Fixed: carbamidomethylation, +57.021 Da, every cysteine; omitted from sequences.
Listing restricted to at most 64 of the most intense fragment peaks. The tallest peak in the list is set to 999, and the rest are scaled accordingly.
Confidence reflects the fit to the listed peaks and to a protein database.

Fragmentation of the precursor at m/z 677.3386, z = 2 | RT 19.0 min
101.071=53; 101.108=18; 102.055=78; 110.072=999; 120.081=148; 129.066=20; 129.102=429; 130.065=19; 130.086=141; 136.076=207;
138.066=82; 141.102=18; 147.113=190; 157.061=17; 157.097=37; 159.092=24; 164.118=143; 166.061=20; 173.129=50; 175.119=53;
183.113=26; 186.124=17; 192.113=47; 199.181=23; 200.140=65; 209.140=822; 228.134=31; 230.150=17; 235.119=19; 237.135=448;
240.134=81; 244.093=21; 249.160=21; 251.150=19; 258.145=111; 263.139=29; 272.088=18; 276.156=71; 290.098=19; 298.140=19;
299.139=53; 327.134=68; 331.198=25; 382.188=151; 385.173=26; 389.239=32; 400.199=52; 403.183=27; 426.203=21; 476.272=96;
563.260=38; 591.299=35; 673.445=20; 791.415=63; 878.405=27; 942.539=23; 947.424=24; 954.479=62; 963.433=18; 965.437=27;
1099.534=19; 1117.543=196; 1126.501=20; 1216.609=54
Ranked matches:
  HVYYLSDSLEK (confidence 0.99)
Calculated mass: 1352.6612 Da; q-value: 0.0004; Protein match: Mediator of RNA polymerase II transcription subunit 14 (PF3D7_0709300, Q8IBZ6); Position in protein: 665-675; Measured neutral mass: 1352.663 Da; Order not shown by the fragments: L5-S6
Annotation: 147.113 [y1+], 276.156 [y2+], 389.239 [y3+], 476.272 [y4+], 591.299 [y5+], 791.415 [y7+], 954.479 [y8+], 1117.543 [y9+], 1216.609 [y10+], 237.135 [b2+], 400.199 [b3+], 563.260 [b4+], 878.405 [b7+], 965.437 [b8+], 129.102 [y1-H2O+], 130.086 [y1-NH3+], 258.145 [y2-H2O+], 1099.534 [y9-H2O+], 947.424 [b8-H2O+], 209.140 [a2+], 263.139 [int VY], 272.088 [int SDS-H2O], 290.098 [int SDS], 299.139 [int YY-CO], 327.134 [int YY], 403.183 [int LSDS], 426.203 [int VYY], 101.108 [Imm-K], 102.055 [Imm-E], 110.072 [Imm-H], 136.076 [Imm-Y]

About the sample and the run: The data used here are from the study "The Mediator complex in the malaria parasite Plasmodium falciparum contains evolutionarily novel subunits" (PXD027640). The analysed material came from Plasmodium falciparum 3D7. Experimental condition: strain: 3D7; genotype: PfMed31 HA-tagged; treatment: bait: PfMed31-HA. The proteins underwent trypsin digestion. Data were collected on Q Exactive.